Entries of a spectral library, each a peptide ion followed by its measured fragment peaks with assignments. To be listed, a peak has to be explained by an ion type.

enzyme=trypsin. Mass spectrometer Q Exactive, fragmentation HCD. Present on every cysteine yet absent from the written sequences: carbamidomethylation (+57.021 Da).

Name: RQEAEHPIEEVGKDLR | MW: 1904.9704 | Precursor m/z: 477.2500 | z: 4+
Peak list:
157.096;2[VG internal] 157.108;3[y1-H2O] 158.092;3[y1-NH3] 175.119;32[y1] 183.149;38[PI-CO internal]
186.123;12[GK internal] 211.144;12[PI internal] 231.097;9[EE-CO internal] 257.653;3[y4-NH3(2+)] 259.092;3[EE internal]
267.109;2[EH internal] 285.166;3[b2] 288.203;100[y2] 294.677;11[y5(2+)] 340.186;12[PIE internal]
344.211;6[y6(2+)] 376.178;23[b6(2+)] 385.882;12[y10(3+)] 403.228;27[y3] 414.210;14[b3]
459.232;3[b12(3+)] 469.225;9[PIEE internal] 473.249;3[y8(2+)] 481.244;12[b8(2+)] 485.248;8[b4]
529.793;8[y9(2+)] 531.324;8[y4] 545.770;17[b9(2+)] 571.311;2[y5-NH3] 578.317;15[y10(2+)]
586.297;15[a5] 588.347;33[y5] 610.283;15[b10(2+)] 610.788;16[b10(2+) M+1] 614.287;54[b5]
687.421;6[y6] 751.348;40[b6] 816.454;8[y7] 945.500;17[y8]
END
Confidence in the match: 99%